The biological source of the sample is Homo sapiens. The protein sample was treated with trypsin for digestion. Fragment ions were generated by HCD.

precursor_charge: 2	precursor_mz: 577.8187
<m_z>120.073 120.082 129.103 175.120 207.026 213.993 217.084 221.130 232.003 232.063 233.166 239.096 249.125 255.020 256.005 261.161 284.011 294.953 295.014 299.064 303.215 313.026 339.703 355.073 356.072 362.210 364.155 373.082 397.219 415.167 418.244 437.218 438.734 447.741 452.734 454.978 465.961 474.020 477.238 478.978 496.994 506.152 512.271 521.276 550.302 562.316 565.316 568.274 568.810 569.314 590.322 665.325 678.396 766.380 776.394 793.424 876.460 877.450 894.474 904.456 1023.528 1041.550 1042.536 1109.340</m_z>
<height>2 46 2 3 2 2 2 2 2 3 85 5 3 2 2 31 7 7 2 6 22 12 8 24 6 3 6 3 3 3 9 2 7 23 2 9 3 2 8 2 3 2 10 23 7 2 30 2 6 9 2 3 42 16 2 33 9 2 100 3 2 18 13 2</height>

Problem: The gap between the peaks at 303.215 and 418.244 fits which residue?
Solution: The gap amounts to 115.029; the matching residue is aspartate (D) at residue mass 115.027.

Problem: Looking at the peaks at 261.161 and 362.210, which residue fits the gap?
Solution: That is a gap of 101.049, so it matches threonine (T) (residue mass 101.048).

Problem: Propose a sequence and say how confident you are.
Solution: LFTDLFDRK
Assignment confidence: very strong
Not ruled out: none

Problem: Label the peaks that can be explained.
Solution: 894.474: y7, 233.166: a2, 120.082: immonium F, 678.396: y5, 793.424: y6, 261.161: b2, 565.316: y4, 521.276: y8^2, 447.741: y7^2, 303.215: y2, 1041.550: y8, 512.271: y8-H2O^2, 418.244: y3, 876.460: y7-H2O, 569.314: p-H2O^2 M+1, 477.238: b4, 339.703: y5^2, 438.734: y7-H2O^2, 568.810: p-H2O^2, 364.155: internal FTD, 249.125: internal FT, 362.210: b3, 397.219: y6^2, 877.450: y7-NH3, 590.322: b5, 1023.528: y8-H2O, 217.084: internal TD, 221.130: internal FT-CO, 776.394: y6-NH3, 129.103: y1-H2O

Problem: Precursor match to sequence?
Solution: With a calculated m/z of 577.8139, the error comes to +8.4 ppm.

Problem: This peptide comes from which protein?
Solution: Casein kinase I isoform gamma-3 (CSNK1G3, Q9Y6M4), residues 307 to 315.